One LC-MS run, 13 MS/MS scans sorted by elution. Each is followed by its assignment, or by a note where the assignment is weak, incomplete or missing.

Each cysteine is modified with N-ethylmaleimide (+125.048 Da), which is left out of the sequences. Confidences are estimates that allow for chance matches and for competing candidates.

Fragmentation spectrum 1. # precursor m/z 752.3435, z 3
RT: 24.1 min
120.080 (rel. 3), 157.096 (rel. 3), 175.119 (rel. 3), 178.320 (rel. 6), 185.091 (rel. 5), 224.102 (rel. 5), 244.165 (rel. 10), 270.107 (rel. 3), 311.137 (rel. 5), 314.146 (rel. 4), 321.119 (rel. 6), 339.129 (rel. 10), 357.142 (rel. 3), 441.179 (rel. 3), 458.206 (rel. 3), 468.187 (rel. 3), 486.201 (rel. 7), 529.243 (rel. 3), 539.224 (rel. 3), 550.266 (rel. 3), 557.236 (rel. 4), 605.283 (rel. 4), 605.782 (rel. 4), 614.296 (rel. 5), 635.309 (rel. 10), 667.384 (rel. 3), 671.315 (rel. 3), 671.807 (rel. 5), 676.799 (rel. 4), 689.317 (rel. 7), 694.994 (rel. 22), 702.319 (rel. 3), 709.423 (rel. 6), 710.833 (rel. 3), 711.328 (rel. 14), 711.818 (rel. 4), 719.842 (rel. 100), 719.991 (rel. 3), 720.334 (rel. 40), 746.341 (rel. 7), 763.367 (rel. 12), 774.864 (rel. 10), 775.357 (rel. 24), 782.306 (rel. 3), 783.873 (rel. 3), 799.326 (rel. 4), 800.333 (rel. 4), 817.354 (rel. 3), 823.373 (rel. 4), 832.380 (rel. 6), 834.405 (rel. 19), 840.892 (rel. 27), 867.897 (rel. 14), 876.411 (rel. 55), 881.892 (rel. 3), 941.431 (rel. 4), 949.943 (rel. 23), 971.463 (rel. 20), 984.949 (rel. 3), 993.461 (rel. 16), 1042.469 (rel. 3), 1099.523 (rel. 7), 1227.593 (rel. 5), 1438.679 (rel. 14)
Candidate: N(deam)GPSFANQPNQQHAQSSQASR
Reliability: 98%
Not ruled out: none found
Interpreted peaks:
719.842	y13^2
876.411	y16^2
840.892	y15^2
775.357	y14-17^2
949.943	y17^2
694.994	y19^3
971.463	y9
834.405	y8
993.461	y18^2
867.897	y16-17^2
711.328	y13-17^2
1438.679	y13
763.367	y7
339.129	b4-18
635.309	y6
774.864	y14-18^2
486.201	b5-18
1099.523	y10
746.341	prec-18^3
832.380	y15-17^2
614.296	y11^2
185.091	internal-PS
1227.593	y11
941.431	y17-17^2
605.782	y11-17^2
605.283	y11-18^2
557.236	b6-18
314.146	internal-ANQ
671.315	y12^2
984.949	y18-17^2
817.354	b8
783.873	y14^2
175.119	y1
710.833	y13-18^2
270.107	b3
157.096	internal-PS-28
550.266	y10^2
120.080	imm F
357.142	b4

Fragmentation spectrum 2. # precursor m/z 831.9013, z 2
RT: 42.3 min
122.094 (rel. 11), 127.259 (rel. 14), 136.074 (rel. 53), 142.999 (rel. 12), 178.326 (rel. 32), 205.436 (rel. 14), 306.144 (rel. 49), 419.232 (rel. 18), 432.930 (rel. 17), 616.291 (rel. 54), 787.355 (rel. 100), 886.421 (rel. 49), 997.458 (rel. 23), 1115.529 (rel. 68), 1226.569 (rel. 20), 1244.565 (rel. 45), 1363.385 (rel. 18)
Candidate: AAYLETQVGNPEGADK
Reliability: 90%
Not ruled out: none found
Interpreted peaks:
787.355	y8
1115.529	y11
616.291	y6
136.074	imm Y
886.421	y9
306.144	b3
1244.565	y12
997.458	y10-17
1226.569	y12-18
419.232	b4

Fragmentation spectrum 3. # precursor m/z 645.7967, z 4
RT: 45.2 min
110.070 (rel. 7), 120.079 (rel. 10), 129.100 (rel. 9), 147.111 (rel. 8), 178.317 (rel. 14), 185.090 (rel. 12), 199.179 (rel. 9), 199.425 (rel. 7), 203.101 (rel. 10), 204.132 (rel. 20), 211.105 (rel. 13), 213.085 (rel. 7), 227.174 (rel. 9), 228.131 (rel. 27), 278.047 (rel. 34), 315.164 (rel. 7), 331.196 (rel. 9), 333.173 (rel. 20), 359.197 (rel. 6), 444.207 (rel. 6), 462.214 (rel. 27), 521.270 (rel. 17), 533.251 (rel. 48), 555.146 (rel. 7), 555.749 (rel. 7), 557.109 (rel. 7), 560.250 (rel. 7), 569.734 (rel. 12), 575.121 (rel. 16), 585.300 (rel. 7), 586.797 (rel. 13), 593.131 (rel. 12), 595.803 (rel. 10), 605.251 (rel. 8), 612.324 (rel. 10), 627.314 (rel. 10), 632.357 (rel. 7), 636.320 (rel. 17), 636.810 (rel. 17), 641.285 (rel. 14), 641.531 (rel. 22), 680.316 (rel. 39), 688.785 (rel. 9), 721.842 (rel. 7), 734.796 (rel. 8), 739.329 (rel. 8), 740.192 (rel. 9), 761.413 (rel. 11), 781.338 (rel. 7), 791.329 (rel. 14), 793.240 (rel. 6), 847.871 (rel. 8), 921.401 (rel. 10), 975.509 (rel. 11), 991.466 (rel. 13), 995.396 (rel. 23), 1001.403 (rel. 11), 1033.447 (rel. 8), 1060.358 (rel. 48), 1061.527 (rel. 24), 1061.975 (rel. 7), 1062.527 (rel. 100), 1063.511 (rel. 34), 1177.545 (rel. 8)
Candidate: NYRESYGMHASN(deam)GILFNHESPR
Reliability: 85%
Not ruled out: none found
Interpreted peaks:
641.531	prec-17^4
791.329	b14^2
641.285	prec-18^4
569.734	b9^2
1001.403	b8
921.401	b16^2
120.079	imm F
734.796	b13^2
739.329	y6
847.871	b15^2
605.251	b10^2
110.070	imm H
585.300	y10^2
721.842	y13^2
359.197	y3

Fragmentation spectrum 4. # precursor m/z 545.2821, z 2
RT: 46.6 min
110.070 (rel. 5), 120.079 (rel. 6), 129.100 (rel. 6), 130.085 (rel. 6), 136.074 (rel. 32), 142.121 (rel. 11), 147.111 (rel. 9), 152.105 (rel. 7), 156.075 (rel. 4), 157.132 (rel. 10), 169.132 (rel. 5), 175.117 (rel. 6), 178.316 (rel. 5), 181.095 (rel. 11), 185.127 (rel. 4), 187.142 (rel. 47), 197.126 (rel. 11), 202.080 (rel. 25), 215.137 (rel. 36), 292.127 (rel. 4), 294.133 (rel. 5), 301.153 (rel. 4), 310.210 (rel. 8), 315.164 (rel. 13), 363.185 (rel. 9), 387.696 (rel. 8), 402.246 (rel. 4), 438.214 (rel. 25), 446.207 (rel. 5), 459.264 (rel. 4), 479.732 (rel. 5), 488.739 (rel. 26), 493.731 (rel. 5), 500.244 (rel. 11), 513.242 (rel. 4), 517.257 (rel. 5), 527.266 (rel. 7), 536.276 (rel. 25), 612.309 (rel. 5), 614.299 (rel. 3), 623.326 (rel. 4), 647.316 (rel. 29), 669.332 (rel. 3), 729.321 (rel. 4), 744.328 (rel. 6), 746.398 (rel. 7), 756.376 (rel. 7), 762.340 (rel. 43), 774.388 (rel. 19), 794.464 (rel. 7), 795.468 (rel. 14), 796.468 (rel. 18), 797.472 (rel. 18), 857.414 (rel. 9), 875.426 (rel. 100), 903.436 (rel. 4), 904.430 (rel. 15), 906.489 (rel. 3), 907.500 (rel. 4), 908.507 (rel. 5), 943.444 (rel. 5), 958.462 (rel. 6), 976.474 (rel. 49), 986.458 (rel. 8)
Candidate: LTLDFHTN(deam)K
Reliability: 98%
Not ruled out: none found
Interpreted peaks:
875.426	y7
976.474	y8
187.142	a2
762.340	y6
215.137	b2
647.316	y5
488.739	y8^2
536.276	prec-18^2
438.214	y7^2
500.244	y4
197.126	b2-18
363.185	y3
857.414	y7-18
147.111	y1
310.210	b3-18
130.085	y1-17
129.100	y1-18
120.079	imm F
958.462	y8-18
744.328	y6-18
479.732	y8-18^2
943.444	b8
110.070	imm H
513.242	internal-LDFH

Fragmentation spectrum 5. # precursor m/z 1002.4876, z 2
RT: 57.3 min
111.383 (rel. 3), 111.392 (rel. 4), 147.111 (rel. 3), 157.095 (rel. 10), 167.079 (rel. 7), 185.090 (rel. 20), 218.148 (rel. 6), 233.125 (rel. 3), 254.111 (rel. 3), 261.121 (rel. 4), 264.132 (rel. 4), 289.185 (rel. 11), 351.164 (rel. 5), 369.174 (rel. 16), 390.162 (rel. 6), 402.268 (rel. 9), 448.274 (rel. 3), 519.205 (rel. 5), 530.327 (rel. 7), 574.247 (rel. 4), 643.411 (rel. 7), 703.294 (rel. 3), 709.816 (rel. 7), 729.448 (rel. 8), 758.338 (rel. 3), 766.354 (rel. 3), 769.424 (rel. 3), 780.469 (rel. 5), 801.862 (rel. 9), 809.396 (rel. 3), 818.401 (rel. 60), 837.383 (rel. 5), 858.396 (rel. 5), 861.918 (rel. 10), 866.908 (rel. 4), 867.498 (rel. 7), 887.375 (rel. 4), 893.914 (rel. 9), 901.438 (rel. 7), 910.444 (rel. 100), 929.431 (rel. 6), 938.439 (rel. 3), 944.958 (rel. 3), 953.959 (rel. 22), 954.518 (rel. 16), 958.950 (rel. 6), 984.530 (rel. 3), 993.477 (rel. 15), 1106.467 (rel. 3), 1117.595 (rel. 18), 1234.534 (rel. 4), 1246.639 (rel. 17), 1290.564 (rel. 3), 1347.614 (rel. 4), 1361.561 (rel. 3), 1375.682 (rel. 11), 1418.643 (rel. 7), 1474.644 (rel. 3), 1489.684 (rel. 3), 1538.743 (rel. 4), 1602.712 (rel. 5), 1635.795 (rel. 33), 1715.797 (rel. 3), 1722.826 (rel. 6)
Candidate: PSPSPYEEYSSHLQLAAK
Reliability: 99%
Not ruled out: none found
Interpreted peaks:
910.444	y16^2
818.401	y14^2
1635.795	y14
953.959	y17^2
185.090	b2
1117.595	y10
1246.639	y11
369.174	b4
993.477	prec-18^2
1375.682	y12
289.185	y3
861.918	y15^2
157.095	a2
801.862	b14^2
402.268	y4
893.914	b16^2
901.438	y16-18^2
167.079	b2-18
867.498	y8
643.411	y6
530.327	y5
390.162	internal-PYE
929.431	b17^2
218.148	y2
1722.826	y15
858.396	b15^2
1602.712	b14
351.164	b4-18
780.469	y7
519.205	internal-PYEE
264.132	b3-18
1538.743	y13
887.375	b8
261.121	internal-PY
574.247	internal-PSPYE
1715.797	b15
944.958	y17-18^2
1361.561	b12
1474.644	b13
703.294	internal-PSPYEE
758.338	b7
809.396	y14-18^2
147.111	y1

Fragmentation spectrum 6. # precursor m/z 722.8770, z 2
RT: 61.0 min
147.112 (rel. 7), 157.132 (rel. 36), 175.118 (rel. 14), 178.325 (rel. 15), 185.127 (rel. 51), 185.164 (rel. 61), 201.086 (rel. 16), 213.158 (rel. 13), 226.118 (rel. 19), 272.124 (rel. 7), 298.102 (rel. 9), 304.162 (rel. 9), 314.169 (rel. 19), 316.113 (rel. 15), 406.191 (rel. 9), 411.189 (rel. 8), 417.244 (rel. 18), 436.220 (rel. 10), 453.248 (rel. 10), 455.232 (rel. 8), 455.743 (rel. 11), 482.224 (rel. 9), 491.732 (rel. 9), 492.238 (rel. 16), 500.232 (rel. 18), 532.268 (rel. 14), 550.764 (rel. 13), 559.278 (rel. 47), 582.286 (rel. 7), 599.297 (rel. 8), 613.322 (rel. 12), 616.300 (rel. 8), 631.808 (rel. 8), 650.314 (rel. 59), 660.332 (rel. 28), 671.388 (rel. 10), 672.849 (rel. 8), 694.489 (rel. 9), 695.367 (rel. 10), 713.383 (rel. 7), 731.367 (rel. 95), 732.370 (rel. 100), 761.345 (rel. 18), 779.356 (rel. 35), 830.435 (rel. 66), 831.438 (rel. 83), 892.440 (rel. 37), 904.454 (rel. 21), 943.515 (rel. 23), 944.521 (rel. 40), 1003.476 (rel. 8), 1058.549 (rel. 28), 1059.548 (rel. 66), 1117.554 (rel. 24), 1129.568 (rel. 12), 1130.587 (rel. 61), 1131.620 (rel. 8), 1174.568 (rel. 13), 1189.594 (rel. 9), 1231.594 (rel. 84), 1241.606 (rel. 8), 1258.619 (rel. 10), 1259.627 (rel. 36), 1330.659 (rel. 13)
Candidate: LAEADLVAQDLER selected as M+2
Reliability: 99%
Not ruled out: none found
Interpreted peaks:
732.370	y6+i
731.367	y6
831.438	y7+i
1059.548	y9+i
830.435	y7
185.127	b2
944.521	y8+i
157.132	a2
1259.627	y11+i
1058.549	y9
660.332	y5
943.515	y8
314.169	b3
500.232	b5
417.244	y3
316.113	internal-EAD
532.268	y4
175.118	y1
1129.568	y10
613.322	b6
1258.619	y11
304.162	y2
298.102	internal-EAD-18
482.224	b5-18
1241.606	y11-17
272.124	internal-AEA

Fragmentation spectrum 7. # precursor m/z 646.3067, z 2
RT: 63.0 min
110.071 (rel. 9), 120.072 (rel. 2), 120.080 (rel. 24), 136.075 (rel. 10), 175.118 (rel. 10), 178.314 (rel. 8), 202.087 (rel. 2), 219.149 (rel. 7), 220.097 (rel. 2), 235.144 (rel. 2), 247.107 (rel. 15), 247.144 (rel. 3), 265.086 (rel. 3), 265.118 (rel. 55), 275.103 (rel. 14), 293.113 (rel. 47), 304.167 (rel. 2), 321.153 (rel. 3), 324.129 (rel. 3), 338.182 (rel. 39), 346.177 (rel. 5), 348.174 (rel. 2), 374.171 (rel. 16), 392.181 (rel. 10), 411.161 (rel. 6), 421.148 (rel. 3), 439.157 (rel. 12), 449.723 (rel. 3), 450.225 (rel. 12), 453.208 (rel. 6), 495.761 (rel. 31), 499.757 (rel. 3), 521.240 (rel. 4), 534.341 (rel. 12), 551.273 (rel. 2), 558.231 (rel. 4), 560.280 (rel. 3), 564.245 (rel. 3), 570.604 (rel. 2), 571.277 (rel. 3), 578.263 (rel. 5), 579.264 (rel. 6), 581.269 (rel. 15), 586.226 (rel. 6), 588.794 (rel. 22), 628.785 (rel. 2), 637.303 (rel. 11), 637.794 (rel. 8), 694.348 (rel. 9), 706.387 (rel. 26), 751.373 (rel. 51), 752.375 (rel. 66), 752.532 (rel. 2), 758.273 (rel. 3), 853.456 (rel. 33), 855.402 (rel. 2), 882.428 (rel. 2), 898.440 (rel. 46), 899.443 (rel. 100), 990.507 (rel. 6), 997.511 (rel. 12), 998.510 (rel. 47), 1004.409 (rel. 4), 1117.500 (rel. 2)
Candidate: DGEHFGDFVIR
Reliability: 99%
Not ruled out: none found
Interpreted peaks:
853.456	y7
495.761	y8^2
706.387	y6
120.080	imm F
588.794	y10^2
439.157	b4
534.341	y4
637.303	prec-18^2
175.118	y1
110.071	imm H
637.794	prec-17^2
586.226	b5
411.161	a4
990.507	y8
1004.409	b9
558.231	a5
758.273	b7
324.129	internal-GEH
421.148	b4-18
560.280	y9^2
1117.500	b10
551.273	y9-18^2

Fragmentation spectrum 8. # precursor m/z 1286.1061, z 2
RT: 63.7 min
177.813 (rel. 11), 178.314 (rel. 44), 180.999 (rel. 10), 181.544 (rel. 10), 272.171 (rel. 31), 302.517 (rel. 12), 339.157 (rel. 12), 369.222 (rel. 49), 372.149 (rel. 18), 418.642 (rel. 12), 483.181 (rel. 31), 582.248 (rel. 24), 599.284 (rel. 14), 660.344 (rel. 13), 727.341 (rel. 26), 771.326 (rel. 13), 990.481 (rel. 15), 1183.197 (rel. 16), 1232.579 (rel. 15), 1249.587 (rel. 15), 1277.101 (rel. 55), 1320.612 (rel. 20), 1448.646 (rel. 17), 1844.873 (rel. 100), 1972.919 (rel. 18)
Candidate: QN(deam)GAQVQPAEVQAQMAQMGYAPPR
Reliability: 90%
Not ruled out: none found
Interpreted peaks:
1844.873	y17
1277.101	prec-18^2
369.222	y3
272.171	y2
483.181	b5-17
727.341	b7
582.248	b6-17
1320.612	y12
1972.919	y18
372.149	b4
1249.587	y11
990.481	y9
599.284	b6
660.344	y6

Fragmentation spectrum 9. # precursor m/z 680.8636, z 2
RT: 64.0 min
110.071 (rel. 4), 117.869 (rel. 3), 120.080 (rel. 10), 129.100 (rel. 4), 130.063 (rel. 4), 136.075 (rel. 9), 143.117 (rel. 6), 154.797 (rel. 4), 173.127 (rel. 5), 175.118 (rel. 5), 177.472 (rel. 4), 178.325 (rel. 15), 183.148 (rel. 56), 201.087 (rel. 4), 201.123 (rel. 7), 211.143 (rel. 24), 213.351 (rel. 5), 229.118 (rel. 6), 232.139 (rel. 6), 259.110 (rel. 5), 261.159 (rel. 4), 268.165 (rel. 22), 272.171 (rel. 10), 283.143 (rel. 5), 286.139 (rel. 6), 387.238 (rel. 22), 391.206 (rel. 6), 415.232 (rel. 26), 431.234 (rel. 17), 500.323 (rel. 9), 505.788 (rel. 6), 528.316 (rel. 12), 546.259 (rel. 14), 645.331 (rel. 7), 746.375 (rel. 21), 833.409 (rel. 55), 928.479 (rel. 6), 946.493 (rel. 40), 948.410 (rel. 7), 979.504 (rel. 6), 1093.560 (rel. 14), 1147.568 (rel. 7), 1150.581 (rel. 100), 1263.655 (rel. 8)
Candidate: PIGFLSTVDAQGR
Reliability: 99%
Not ruled out: none found
Interpreted peaks:
1150.581	y11
183.148	a2
833.409	y8
946.493	y9
415.232	b4
211.143	b2
387.238	a4
268.165	b3
746.375	y7
431.234	y4
1093.560	y10
546.259	y5
528.316	b5
120.080	imm F
500.323	a5
1263.655	y12
645.331	y6
201.123	internal-LS
928.479	y9-18
286.139	internal-VDA
232.139	y2
175.118	y1
173.127	internal-LS-28
261.159	internal-FL

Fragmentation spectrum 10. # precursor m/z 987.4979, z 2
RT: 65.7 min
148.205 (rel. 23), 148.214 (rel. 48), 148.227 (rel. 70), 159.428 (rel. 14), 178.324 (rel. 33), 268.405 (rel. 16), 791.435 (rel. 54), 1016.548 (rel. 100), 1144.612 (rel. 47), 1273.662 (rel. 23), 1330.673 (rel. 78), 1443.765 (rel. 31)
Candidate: SLGN(deam)SALGEQPQPGTFLTR
Reliability: 90%
Not ruled out: none found
Interpreted peaks:
1016.548	y9
1330.673	y12
791.435	y7
1144.612	y10
1443.765	y13
1273.662	y11

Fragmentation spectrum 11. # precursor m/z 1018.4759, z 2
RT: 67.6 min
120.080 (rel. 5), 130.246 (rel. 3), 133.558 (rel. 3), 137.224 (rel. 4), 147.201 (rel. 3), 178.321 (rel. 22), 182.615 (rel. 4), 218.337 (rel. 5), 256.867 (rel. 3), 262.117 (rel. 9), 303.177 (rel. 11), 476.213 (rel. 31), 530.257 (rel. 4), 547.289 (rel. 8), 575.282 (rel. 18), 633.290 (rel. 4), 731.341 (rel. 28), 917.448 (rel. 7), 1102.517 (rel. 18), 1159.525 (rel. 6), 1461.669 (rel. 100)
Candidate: VDFNVPFDGQGNITNN(deam)QR
Reliability: 70%
Not ruled out: VDFNVPFDGQGNITN(deam)NQR (prob. 15%)
Interpreted peaks, assuming the first:
1461.669	y13
476.213	b4
731.341	y13^2
575.282	b5
1102.517	y10
303.177	y2
262.117	internal-FN
547.289	a5
917.448	y8
120.080	imm F
633.290	y5

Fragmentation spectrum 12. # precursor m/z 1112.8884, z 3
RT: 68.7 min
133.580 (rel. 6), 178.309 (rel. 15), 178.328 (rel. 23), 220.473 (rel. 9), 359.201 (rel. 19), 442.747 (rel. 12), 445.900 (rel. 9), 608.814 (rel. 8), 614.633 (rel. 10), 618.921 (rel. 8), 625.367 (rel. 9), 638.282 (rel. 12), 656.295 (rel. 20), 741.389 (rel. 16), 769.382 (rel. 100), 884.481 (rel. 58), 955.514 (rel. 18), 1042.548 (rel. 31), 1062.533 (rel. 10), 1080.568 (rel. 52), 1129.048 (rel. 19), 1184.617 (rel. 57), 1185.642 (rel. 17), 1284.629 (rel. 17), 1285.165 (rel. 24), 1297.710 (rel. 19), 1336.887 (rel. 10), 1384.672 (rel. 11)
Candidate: HVSSSSAIPTLPSTSASN(deam)GDAAIAASAPVSELPSR
Reliability: 90%
Not ruled out: none found
Interpreted peaks:
769.382	b8
884.481	y8
1184.617	y12
1080.568	b11
1042.548	y10
656.295	b7
1129.048	y24^2
1297.710	y13
359.201	y3
955.514	y9
1284.629	y27^2
741.389	a8
442.747	y8^2
638.282	b7-18

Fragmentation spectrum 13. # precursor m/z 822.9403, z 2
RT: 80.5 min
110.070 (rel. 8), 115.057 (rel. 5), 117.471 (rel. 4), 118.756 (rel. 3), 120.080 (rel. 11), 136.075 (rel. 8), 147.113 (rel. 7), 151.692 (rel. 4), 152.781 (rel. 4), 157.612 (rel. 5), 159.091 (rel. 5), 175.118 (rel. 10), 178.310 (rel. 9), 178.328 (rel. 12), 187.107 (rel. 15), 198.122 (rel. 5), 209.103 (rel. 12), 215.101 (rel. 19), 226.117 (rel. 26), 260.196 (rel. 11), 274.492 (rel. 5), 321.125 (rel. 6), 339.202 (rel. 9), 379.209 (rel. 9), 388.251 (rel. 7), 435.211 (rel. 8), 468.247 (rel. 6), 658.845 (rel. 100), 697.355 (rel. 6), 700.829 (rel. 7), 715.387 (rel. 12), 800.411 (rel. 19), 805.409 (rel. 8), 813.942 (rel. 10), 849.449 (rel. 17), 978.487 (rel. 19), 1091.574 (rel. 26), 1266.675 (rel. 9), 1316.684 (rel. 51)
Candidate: DVLPQLEGQFEQLK selected as M+1
Reliability: 99%
Not ruled out: none found
Interpreted peaks:
658.845	y11^2
1316.684	y11
1091.574	y9
226.117	internal-PQ
215.101	b2
978.487	y8
849.449	y7
187.107	a2
715.387	y12^2
260.196	y2
120.080	imm F
339.202	internal-LPQ
388.251	y3
147.113	y1
468.247	internal-PQLE
198.122	internal-PQ-28

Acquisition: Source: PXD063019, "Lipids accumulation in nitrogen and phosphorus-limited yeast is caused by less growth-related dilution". Species listed for the study: Yarrowia lipolytica and Rhodotorula toruloides. Conditions of this sample: strain: IFO0880; material: cells; method: label-free data-dependent acquisition, Orbitrap Fusion Lumos. The peptides result from digestion with trypsin. Fragmentation = HCD.